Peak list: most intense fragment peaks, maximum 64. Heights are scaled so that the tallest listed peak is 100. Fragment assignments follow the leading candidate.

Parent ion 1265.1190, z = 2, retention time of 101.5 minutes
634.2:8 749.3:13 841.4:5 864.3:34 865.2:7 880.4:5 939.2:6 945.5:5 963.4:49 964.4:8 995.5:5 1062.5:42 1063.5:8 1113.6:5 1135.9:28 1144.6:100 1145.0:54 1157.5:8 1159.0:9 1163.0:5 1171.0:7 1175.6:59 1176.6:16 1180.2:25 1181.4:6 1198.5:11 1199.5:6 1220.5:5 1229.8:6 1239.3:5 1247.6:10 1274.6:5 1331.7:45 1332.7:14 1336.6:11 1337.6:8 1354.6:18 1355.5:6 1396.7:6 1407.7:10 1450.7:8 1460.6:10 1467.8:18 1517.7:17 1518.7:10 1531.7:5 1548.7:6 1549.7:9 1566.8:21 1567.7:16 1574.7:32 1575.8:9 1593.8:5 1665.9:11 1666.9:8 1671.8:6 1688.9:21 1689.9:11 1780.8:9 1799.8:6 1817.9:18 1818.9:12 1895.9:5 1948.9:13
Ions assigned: y6 at 634.2 | y7 at 749.3 | b8 at 841.4 | y8 at 864.3 | y8 13C at 865.2 | y9-H2O at 945.5 | y9 at 963.4 | y9 13C at 964.4 | b10-NH3 at 995.5 | y10 at 1062.5 | y10 13C at 1063.5 | y22^2 at 1144.6 | y11 at 1175.6 | y11 13C at 1176.6 | y23^2 at 1180.2 | b12 at 1198.5 | b12 13C at 1199.5 | y12 at 1274.6 | y13 at 1331.7 | y13 13C at 1332.7 | b14-H2O at 1336.6 | b14 at 1354.6 | b14 13C at 1355.5 | b15-NH3 at 1450.7 | y14 at 1460.6 | b15 at 1467.8 | y15 at 1517.7 | y15 13C at 1518.7 | b16-H2O at 1548.7 | b16-NH3 at 1549.7 | b16 at 1566.8 | b16 13C at 1567.7 | y16 at 1574.7 | y16 13C at 1575.8 | b17 at 1665.9 | b17 13C at 1666.9 | y17-NH3 at 1671.8 | y17 at 1688.9 | y17 13C at 1689.9 | b18 at 1780.8 | y18-H2O at 1799.8 | y18 at 1817.9 | y18 13C at 1818.9 | b19 at 1895.9 | y19 at 1948.9
Candidate peptides:
1) GIAPELMENGGEGVLVVDDLTDTGK 99%
Mods: none; Calculated mass: 2528.2316 Da; Bonds covered: 16 of 24; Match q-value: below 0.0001; Observed mass: 2528.223 Da

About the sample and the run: Sample organism: Rhizobium cf. leguminosarum. Experimental condition: material: whole cell lysate; treatment: sulfoquinovose. Protein cleavage by trypsin. Peptides were fragmented with CID and the spectra were recorded on LTQ Orbitrap Elite. Fragment masses are of low resolution, good to about 0.5 m/z.